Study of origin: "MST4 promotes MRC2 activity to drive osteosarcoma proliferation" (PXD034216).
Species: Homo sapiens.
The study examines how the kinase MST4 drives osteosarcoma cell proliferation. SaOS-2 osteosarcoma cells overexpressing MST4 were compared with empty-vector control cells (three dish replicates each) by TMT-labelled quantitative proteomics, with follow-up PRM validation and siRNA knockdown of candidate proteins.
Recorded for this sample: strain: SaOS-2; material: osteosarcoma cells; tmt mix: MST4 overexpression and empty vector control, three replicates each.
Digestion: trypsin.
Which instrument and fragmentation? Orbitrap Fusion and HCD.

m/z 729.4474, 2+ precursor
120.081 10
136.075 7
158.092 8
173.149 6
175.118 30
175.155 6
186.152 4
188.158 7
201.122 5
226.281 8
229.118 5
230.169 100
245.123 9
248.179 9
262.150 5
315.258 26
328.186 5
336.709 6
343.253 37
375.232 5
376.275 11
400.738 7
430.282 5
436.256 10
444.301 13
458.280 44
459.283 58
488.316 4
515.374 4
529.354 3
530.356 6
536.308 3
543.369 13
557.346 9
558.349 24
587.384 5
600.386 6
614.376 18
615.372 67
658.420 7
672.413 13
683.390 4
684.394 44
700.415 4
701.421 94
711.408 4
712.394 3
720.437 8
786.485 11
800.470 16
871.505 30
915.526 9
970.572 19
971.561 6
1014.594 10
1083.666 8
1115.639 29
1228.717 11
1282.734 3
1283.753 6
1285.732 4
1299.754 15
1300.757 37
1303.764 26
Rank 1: (tmt)-LTVEQAVLLSR [confident, 99%]
Modified residues: a TMT 6/10/11-plex tag on the N-terminus | Monoisotopic mass: 1456.8816 Da | Share of listed intensity explained: 41% | Bonds covered: 10 of 10 | Organism: Homo sapiens | Order not fixed by the main ion series: none
Fragment ions:
m/z 175.12: y1
m/z 262.15: y2
m/z 375.23: y3
m/z 488.32: y4
m/z 587.38: y5
m/z 658.42: y6
m/z 786.49: y7
m/z 915.53: y8
m/z 1014.59: y9
m/z 1115.64: y10
m/z 343.25: b1
m/z 444.30: b2
m/z 543.37: b3
m/z 672.41: b4
m/z 800.47: b5
m/z 871.51: b6
m/z 970.57: b7
m/z 1083.67: b8
m/z 1283.75: b10
m/z 158.09: y1-NH3
m/z 245.12: y2-NH3
m/z 315.26: a1
m/z 515.37: a3
m/z 720.44: parent-H2O^2+
m/z 230.17: intact tag